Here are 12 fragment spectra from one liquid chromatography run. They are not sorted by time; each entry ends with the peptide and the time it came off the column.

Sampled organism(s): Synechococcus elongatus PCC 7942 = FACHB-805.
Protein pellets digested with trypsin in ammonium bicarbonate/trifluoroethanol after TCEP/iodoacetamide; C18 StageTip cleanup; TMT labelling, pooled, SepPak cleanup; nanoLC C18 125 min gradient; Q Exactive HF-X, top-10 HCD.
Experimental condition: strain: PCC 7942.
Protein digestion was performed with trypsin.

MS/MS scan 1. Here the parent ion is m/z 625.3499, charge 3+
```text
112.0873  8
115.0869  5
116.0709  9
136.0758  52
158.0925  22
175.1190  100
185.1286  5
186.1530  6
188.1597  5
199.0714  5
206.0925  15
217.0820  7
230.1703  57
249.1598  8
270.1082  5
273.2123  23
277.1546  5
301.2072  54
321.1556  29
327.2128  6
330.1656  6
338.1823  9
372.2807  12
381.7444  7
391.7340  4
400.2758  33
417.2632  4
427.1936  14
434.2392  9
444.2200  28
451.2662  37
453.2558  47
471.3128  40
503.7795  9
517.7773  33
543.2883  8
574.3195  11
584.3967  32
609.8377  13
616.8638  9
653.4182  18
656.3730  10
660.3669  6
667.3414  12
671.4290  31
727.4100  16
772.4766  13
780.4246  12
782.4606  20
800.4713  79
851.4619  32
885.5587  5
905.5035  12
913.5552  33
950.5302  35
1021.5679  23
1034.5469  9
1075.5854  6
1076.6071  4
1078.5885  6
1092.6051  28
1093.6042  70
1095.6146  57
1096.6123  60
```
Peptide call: [+229.1629]-RAYGIDEIALVPGDR - confident
Fragment matches: 112.0873 immonium R-NH3, 136.0758 immonium Y, 158.0925 y1-NH3, 175.1190 y1, 230.1703 tag ion, 270.1082 internal-PGD, 427.1936 y4-NH3, 444.2200 y4, 453.2558 b6++, 517.7773 b7++, 543.2883 y5, 574.3195 b8++, 609.8377 b9++, 656.3730 y6, 660.3669 b4-NH3, 727.4100 y7, 905.5035 b6, 1034.5469 b7
Likely co-fragmented peptide: [+229.1629]-AVALSELYR (2+, m/z 625.87): 338.1823 y2, 400.2758 b2, 451.2662 y3, 471.3128 b3, 584.3967 b4, 667.3414 y5, 671.4290 b5, 780.4246 y6, 800.4713 b6, 851.4619 y7, 913.5552 b7, 950.5302 y8
RT (min): 54.5

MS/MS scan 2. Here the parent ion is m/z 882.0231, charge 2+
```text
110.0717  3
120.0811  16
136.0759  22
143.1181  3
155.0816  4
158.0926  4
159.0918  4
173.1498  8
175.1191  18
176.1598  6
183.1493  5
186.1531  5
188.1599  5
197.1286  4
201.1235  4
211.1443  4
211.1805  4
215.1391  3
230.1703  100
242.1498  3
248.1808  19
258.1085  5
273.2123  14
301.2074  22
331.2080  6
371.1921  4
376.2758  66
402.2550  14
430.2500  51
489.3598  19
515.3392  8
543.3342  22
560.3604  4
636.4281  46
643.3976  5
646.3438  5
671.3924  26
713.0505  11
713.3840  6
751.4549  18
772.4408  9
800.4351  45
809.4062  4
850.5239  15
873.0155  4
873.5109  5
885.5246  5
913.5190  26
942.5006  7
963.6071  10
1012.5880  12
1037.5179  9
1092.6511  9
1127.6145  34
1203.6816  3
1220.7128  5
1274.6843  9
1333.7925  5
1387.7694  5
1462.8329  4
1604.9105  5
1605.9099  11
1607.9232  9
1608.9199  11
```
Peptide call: [+229.1629]-AELQEIVDFLK[+229.1629] - confident
Fragment matches: 120.0811 immonium F, 230.1703 tag ion, 242.1498 internal-LQ, 258.1085 internal-QE, 273.2123 a1, 301.2074 b1, 371.1921 internal-ELQ, 376.2758 y1, 402.2550 a2, 430.2500 b2, 489.3598 y2, 515.3392 a3, 543.3342 b3, 636.4281 y3, 643.3976 a4, 671.3924 b4, 751.4549 y4, 772.4408 a5, 800.4351 b5, 850.5239 y5, 873.0155 prec-H2O++, 873.5109 prec-NH3++, 885.5246 a6, 913.5190 b6, 963.6071 y6, 1012.5880 b7, 1092.6511 y7, 1127.6145 b8, 1203.6816 y8-NH3, 1220.7128 y8, 1274.6843 b9, 1333.7925 y9, 1387.7694 b10, 1462.8329 y10
RT (min): 96.6

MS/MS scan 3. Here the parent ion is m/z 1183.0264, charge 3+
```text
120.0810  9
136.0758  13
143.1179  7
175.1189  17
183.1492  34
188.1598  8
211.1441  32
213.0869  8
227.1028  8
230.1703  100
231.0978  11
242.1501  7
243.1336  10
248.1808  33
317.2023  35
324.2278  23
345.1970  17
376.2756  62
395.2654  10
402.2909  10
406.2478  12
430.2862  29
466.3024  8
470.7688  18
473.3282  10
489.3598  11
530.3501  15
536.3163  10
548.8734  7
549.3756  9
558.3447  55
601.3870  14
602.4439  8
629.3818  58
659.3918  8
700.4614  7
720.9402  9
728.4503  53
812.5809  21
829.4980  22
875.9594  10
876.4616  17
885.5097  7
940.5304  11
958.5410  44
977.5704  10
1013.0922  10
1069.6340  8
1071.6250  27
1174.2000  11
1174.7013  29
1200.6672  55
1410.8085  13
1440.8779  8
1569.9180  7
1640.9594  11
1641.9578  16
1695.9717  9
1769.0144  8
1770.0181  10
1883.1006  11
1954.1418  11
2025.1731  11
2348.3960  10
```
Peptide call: [+229.1629]-SLQAVTELEPILAALQAENTEQRPLLLK[+229.1629] - confident
Fragment matches: 183.1492 internal-PI-CO, 211.1441 internal-PI, 213.0869 internal-TE-H2O, 227.1028 internal-EP, 230.1703 tag ion, 231.0978 internal-TE, 242.1501 internal-LQ, 243.1336 internal-EL, 317.2023 b1, 324.2278 internal-PIL, 376.2756 y1, 395.2654 internal-PILA, 402.2909 a2, 430.2862 b2, 466.3024 internal-PILAA, 489.3598 y2, 530.3501 a3, 548.8734 y7++, 549.3756 y7++ isotope, 558.3447 b3, 601.3870 a4, 602.4439 y3, 629.3818 b4, 720.9402 y10++, 728.4503 b5, 812.5809 y5, 829.4980 b6, 940.5304 b7-H2O, 958.5410 b7, 1071.6250 b8, 1174.2000 y19++, 1174.7013 y19++ isotope, 1200.6672 b9, 1410.8085 b11, 1440.8779 y10, 1569.9180 y11, 1640.9594 y12, 1641.9578 y12 isotope, 1769.0144 y13, 1770.0181 y13 isotope
RT (min): 103.6

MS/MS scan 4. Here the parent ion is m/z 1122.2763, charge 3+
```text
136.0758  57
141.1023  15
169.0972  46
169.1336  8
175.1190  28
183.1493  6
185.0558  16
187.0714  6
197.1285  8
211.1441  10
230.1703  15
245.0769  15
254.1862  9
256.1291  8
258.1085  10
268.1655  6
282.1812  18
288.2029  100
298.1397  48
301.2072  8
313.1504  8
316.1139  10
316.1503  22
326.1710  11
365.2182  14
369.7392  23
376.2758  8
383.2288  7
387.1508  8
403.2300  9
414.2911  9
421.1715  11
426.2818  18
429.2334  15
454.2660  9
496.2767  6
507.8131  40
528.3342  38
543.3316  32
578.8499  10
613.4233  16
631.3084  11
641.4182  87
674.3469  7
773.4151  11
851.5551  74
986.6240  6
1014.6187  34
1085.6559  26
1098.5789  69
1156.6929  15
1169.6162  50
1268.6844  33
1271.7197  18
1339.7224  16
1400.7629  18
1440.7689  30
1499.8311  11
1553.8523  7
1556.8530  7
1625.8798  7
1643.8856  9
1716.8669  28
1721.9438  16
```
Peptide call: [+229.1629]-ALNLPLYAADEVGSPAITAVAPVEVAAEDIR - confident
Fragment matches: 136.0758 immonium Y, 141.1023 internal-PA-CO, 169.0972 internal-PA, 169.1336 internal-PV-CO, 175.1190 y1, 183.1493 internal-LP-CO, 187.0714 internal-AD, 197.1285 internal-PV, 211.1441 internal-LP, 230.1703 tag ion, 245.0769 internal-DE, 256.1291 internal-SPA, 258.1085 internal-AAD, 268.1655 internal-VAP, 282.1812 internal-PAI, 288.2029 y2, 301.2072 b1, 313.1504 internal-GSPA, 316.1139 internal-ADE, 326.1710 internal-PVE, 383.2288 internal-PAIT, 387.1508 internal-AADE, 403.2300 y3, 414.2911 b2, 421.1715 internal-YAAD, 454.2660 internal-PAITA, 496.2767 internal-PVEVA, 528.3342 b3, 613.4233 a4, 631.3084 internal-PLYAAD, 641.4182 b4, 674.3469 y6, 773.4151 y7, 851.5551 b6, 986.6240 a7, 1014.6187 b7, 1085.6559 b8, 1098.5789 y10, 1156.6929 b9, 1169.6162 y11, 1268.6844 y12, 1271.7197 b10, 1339.7224 y13, 1400.7629 b11, 1440.7689 y14, 1499.8311 b12, 1553.8523 y15, 1556.8530 b13, 1625.8798 b14-H2O, 1643.8856 b14, 1721.9438 y17
RT (min): 103.4

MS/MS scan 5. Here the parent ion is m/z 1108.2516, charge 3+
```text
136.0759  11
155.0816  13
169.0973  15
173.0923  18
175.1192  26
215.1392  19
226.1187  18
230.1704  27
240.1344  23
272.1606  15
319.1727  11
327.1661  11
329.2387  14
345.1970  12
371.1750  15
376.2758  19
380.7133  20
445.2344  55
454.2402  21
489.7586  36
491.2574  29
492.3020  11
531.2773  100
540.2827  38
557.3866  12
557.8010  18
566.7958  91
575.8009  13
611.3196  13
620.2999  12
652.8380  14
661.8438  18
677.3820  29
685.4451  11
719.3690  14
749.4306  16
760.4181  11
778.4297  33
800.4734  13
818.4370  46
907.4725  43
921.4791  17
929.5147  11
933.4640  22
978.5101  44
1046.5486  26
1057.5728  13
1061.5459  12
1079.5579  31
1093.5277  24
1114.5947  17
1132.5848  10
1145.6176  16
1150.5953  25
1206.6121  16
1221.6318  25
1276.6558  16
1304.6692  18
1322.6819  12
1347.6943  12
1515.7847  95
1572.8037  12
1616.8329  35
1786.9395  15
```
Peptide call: [+229.1629]-VYGGATEATAATLTGITPAAMVLDVVEATGSR - confident
Fragment matches: 136.0759 immonium Y, 155.0816 internal-AT-H2O, 169.0973 internal-PA, 173.0923 internal-AT, 175.1192 y1, 215.1392 internal-TL, 230.1704 tag ion, 240.1344 internal-PAA, 272.1606 internal-LTG, 319.1727 y3, 329.2387 b1, 371.1750 internal-PAAM, 491.2574 y5, 492.3020 b2, 620.2999 y6, 677.3820 b5, 719.3690 y7, 760.4181 b6-H2O, 778.4297 b6, 818.4370 y8, 907.4725 b7, 933.4640 y9, 978.5101 b8, 1046.5486 y10, 1061.5459 b9-H2O, 1079.5579 b9, 1132.5848 b10-H2O, 1145.6176 y11, 1150.5953 b10, 1221.6318 b11, 1276.6558 y12, 1304.6692 b12-H2O, 1322.6819 b12, 1347.6943 y13, 1515.7847 y15, 1616.8329 y16, 1786.9395 y18
RT (min): 115.9

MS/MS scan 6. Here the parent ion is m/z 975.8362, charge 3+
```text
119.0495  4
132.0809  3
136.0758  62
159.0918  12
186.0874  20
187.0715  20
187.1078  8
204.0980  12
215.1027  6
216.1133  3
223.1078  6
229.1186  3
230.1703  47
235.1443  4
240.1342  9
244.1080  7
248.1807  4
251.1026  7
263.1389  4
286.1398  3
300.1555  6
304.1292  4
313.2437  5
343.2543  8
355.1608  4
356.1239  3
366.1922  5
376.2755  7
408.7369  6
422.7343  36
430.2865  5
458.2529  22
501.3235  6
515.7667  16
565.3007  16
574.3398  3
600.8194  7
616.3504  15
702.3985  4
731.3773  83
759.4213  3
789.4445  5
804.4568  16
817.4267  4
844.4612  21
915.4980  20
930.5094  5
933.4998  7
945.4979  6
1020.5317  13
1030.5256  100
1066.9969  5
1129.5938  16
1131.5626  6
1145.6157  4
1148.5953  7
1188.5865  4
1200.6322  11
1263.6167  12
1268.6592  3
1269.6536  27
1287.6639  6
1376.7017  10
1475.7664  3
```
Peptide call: [+229.1629]-LSADDIADVASYVLDQSEK[+229.1629]GWQG - confident
Fragment matches: 136.0758 immonium Y, 159.0918 immonium W, 186.0874 y2-H2O, 187.0715 y2-NH3, 187.1078 internal-DV-CO, 204.0980 y2, 215.1027 internal-DV, 216.1133 internal-GW-CO, 223.1078 internal-SY-CO, 229.1186 internal-DI, 230.1703 tag ion, 235.1443 internal-YV-CO, 244.1080 internal-GW, 251.1026 internal-SY, 263.1389 internal-YV, 286.1398 internal-ADV, 300.1555 internal-DIA, 343.2543 b1, 430.2865 b2, 458.2529 y6-H2O++, 501.3235 b3, 574.3398 internal-SEK[+229.1629], 616.3504 b4, 702.3985 internal-QSEK[+229.1629], 731.3773 b5, 804.4568 y5, 844.4612 b6, 915.4980 b7, 933.4998 y6, 1020.5317 y7, 1030.5256 b8, 1129.5938 b9, 1131.5626 y8-NH3, 1148.5953 y8, 1200.6322 b10, 1263.6167 y9, 1268.6592 b20++, 1269.6536 b11-H2O, 1287.6639 b11, 1376.7017 y10, 1475.7664 y11
RT (min): 116.9

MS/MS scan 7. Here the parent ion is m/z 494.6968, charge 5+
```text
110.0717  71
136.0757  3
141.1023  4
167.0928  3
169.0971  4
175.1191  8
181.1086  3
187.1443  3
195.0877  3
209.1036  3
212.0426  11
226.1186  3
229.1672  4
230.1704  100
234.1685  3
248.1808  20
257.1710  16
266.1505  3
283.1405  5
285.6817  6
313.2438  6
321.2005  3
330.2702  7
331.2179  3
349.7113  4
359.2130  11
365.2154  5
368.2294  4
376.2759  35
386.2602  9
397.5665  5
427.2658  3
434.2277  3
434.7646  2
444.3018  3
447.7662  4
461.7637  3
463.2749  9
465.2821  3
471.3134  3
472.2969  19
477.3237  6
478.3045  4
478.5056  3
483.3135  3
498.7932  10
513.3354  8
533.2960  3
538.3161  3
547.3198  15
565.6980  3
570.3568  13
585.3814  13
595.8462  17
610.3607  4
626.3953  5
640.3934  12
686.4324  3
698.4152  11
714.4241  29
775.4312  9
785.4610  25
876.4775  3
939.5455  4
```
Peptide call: [+229.1629]-EILEAHK[+229.1629]PPAGGLGAGHK[+229.1629] - confident
Fragment matches: 110.0717 immonium H, 141.1023 internal-PA-CO, 167.0928 internal-GH-CO, 169.0971 internal-PA, 181.1086 internal-AH-CO, 195.0877 internal-GH, 209.1036 internal-AH, 226.1186 internal-PAG, 230.1704 tag ion, 257.1710 y2++, 266.1505 internal-PPA, 283.1405 internal-PAGG, 285.6817 y3++, 321.2005 y4++, 331.2179 a1, 349.7113 y5++, 359.2130 b1, 365.2154 y10+++, 376.2759 y1, 397.5665 y11+++, 427.2658 b7+++, 434.7646 y7++, 444.3018 a2, 461.7637 b6++, 463.2749 y8++, 472.2969 b2, 498.7932 y9++, 513.3354 y2, 547.3198 y10++, 570.3568 y3, 585.3814 b3, 595.8462 y11++, 610.3607 b14+++, 640.3934 b7++, 686.4324 a4, 698.4152 y5, 714.4241 b4, 785.4610 b5
RT (min): 32.5

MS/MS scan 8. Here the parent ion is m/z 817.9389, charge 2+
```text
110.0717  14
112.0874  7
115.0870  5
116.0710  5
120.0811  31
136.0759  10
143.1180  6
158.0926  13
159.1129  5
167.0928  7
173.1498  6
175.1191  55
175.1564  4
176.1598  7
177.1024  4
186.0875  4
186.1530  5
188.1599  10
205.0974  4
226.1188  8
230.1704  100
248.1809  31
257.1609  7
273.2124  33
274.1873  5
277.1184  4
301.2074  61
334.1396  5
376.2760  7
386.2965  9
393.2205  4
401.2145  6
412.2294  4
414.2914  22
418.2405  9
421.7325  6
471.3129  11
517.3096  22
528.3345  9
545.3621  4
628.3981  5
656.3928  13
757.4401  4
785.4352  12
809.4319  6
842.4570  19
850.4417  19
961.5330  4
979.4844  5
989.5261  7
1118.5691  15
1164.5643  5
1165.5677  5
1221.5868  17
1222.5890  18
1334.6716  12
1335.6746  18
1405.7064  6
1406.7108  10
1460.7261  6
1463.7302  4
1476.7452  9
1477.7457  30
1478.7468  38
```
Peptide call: [+229.1629]-ALGGQEGFEVGSVR - confident
Fragment matches: 112.0874 immonium R-NH3, 120.0811 immonium F, 158.0926 y1-NH3, 175.1191 y1, 177.1024 internal-GF-CO, 186.0875 internal-GQ, 205.0974 internal-GF, 230.1704 tag ion, 257.1609 y2-NH3, 273.2124 a1, 274.1873 y2, 277.1184 internal-FE, 301.2074 b1, 334.1396 internal-EGF, 386.2965 a2, 401.2145 y4-NH3, 414.2914 b2, 418.2405 y4, 471.3129 b3, 517.3096 y5, 528.3345 b4, 628.3981 a5, 656.3928 b5, 757.4401 a6, 785.4352 b6, 809.4319 prec-NH3++, 842.4570 b7, 850.4417 y8, 961.5330 a8, 979.4844 y9, 989.5261 b8, 1118.5691 b9, 1164.5643 y11, 1165.5677 y11 isotope, 1221.5868 y12, 1222.5890 y12 isotope, 1334.6716 y13, 1335.6746 y13 isotope
RT (min): 50.0

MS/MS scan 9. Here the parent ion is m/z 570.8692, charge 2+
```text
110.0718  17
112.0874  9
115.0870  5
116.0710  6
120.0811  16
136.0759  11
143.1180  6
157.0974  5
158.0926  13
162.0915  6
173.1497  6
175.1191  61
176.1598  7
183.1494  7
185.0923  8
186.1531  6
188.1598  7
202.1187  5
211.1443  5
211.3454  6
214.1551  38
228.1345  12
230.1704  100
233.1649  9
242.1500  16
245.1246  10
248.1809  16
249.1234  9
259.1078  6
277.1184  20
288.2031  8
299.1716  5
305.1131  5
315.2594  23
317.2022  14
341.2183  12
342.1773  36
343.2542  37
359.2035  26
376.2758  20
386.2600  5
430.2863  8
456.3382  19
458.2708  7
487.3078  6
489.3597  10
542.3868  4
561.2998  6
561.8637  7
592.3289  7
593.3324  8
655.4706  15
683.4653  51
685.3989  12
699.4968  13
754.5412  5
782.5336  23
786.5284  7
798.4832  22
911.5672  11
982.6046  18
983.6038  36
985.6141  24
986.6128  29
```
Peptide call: [+229.1629]-LLNLVPSR - confident
Fragment matches: 112.0874 immonium R-NH3, 158.0926 y1-NH3, 175.1191 y1, 230.1704 tag ion, 245.1246 y2-NH3, 315.2594 a1, 341.2183 internal-LNL, 342.1773 y3-NH3, 343.2542 b1, 359.2035 y3, 456.3382 b2, 458.2708 y4, 542.3868 a3, 561.8637 prec-H2O++, 655.4706 a4, 683.4653 b4, 685.3989 y6, 754.5412 a5, 782.5336 b5, 798.4832 y7
RT (min): 61.9

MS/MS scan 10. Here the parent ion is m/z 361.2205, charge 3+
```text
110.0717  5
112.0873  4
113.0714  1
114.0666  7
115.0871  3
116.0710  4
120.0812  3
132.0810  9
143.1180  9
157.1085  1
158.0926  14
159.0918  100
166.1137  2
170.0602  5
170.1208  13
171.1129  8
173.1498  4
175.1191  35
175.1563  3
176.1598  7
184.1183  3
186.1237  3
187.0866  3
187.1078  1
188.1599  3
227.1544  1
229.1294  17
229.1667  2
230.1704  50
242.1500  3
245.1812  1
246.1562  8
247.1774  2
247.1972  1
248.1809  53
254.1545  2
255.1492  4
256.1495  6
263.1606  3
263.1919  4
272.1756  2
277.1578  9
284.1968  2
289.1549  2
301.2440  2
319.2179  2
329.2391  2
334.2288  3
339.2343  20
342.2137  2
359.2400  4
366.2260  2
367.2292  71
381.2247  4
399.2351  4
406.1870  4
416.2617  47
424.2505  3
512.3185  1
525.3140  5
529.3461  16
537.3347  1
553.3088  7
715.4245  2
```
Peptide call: [+229.1629]-HWLGIAR - confident
Fragment matches: 110.0717 immonium H, 112.0873 immonium R-NH3, 143.1180 internal-LG-CO, 157.1085 y1-H2O, 158.0926 y1-NH3, 159.0918 immonium W, 171.1129 internal-LG, 175.1191 y1, 184.1183 b1++, 229.1294 y2-NH3, 230.1704 tag ion, 242.1500 internal-GIA, 246.1562 y2, 277.1578 b2++, 284.1968 internal-LGI, 339.2343 a1, 342.2137 y3-NH3, 359.2400 y3, 367.2292 b1, 399.2351 y4-NH3, 416.2617 y4, 512.3185 y5-NH3, 525.3140 a2, 529.3461 y5, 553.3088 b2, 715.4245 y6
RT (min): 32.0

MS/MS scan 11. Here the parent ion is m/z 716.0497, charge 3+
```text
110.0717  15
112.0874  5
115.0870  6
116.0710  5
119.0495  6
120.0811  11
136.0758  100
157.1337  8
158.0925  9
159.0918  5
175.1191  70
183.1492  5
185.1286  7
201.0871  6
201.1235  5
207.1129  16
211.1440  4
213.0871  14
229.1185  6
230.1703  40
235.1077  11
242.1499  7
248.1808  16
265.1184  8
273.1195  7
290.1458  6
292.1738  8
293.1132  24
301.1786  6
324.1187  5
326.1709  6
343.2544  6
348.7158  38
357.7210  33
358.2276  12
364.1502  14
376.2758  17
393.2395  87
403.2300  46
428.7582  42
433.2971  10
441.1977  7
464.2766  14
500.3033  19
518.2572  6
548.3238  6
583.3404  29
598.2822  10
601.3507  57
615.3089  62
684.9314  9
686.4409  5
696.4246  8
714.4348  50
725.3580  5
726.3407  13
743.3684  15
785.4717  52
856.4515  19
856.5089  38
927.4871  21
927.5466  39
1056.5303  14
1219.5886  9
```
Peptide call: [+229.1629]-QAATLAAAYEALQPDLDR - confident
Fragment matches: 112.0874 immonium R-NH3, 136.0758 immonium Y, 157.1337 internal-LA-CO, 158.0925 y1-NH3, 175.1191 y1, 185.1286 internal-LA, 201.0871 internal-EA, 201.1235 internal-DL-CO, 207.1129 internal-AY-CO, 213.0871 internal-PD, 229.1185 internal-DL, 230.1703 tag ion, 235.1077 internal-AY, 242.1499 internal-LQ, 265.1184 internal-YE-CO, 273.1195 y2-NH3, 290.1458 y2, 293.1132 internal-YE, 326.1709 internal-PDL, 358.2276 b1, 364.1502 internal-AYE, 403.2300 y3, 441.1977 internal-PDLD, 500.3033 b3, 518.2572 y4, 583.3404 b4-H2O, 598.2822 y5-NH3, 601.3507 b4, 615.3089 y5, 686.4409 a5, 696.4246 b5-H2O, 714.4348 b5, 725.3580 y6-H2O, 726.3407 y6-NH3, 743.3684 y6, 785.4717 b6, 856.4515 y7, 856.5089 b7, 927.4871 y8, 927.5466 b8, 1056.5303 y9, 1219.5886 y10
RT (min): 79.4

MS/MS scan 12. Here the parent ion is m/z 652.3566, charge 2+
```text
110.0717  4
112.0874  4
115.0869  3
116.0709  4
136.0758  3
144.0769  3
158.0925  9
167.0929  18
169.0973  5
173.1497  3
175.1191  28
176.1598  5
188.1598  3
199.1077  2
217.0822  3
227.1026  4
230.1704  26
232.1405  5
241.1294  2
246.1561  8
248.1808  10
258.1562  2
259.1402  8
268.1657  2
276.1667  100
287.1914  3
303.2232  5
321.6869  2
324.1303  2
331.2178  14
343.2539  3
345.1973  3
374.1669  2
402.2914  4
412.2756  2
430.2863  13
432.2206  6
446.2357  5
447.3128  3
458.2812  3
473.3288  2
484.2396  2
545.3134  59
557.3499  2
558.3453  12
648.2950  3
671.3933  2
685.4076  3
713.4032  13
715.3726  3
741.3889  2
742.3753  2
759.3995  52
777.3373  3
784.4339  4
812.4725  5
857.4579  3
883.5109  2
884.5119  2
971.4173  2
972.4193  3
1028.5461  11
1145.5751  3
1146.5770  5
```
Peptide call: [+229.1629]-TVDPAVTDTR - confident
Fragment matches: 112.0874 immonium R-NH3, 158.0925 y1-NH3, 169.0973 internal-PA, 175.1191 y1, 217.0822 internal-TD, 230.1704 tag ion, 258.1562 y2-H2O, 259.1402 y2-NH3, 268.1657 internal-PAV, 276.1667 y2, 303.2232 a1, 331.2178 b1, 374.1669 y3-NH3, 402.2914 a2, 412.2756 b2-H2O, 430.2863 b2, 484.2396 internal-PAVTD, 545.3134 b3, 685.4076 a5, 713.4032 b5, 741.3889 y7-H2O, 742.3753 y7-NH3, 759.3995 y7, 812.4725 b6, 1028.5461 b8
RT (min): 28.3